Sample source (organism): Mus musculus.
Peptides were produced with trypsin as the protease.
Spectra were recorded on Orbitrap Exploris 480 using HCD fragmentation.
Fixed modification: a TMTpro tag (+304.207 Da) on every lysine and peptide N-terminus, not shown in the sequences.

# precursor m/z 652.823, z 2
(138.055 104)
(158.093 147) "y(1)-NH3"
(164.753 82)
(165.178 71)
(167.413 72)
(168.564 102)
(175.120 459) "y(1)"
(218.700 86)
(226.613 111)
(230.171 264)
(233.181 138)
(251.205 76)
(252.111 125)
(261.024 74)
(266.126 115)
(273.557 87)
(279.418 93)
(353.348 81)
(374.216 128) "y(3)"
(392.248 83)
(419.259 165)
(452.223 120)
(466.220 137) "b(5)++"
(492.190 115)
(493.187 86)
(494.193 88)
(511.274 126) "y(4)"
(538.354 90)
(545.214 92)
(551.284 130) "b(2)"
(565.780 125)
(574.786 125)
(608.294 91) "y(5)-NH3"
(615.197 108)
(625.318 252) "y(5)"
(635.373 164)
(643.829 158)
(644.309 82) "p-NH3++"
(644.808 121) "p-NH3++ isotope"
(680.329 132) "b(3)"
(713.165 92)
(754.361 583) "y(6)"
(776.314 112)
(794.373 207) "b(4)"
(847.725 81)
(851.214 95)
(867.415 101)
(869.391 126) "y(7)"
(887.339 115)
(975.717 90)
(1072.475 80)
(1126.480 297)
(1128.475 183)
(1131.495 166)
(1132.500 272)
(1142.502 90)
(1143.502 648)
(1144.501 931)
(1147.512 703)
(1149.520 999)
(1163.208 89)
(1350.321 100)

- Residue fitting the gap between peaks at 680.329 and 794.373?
  Measured gap 114.044 versus residue mass 114.043: a match to asparagine (N).

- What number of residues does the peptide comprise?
  A total of 8 residues.

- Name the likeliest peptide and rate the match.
  1. MDENHQAR (very strong)

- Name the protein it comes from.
  Protein-arginine deiminase type-2 (Padi2, Q08642), residues 583 to 590.

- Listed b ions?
  b2, b3, b4 and b5.

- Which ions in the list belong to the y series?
  y1, y3, y4, y5, y6 and y7.

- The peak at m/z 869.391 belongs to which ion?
  m/z 869.391 = y(7); the last 7 residues (DENHQAR), charge 1+.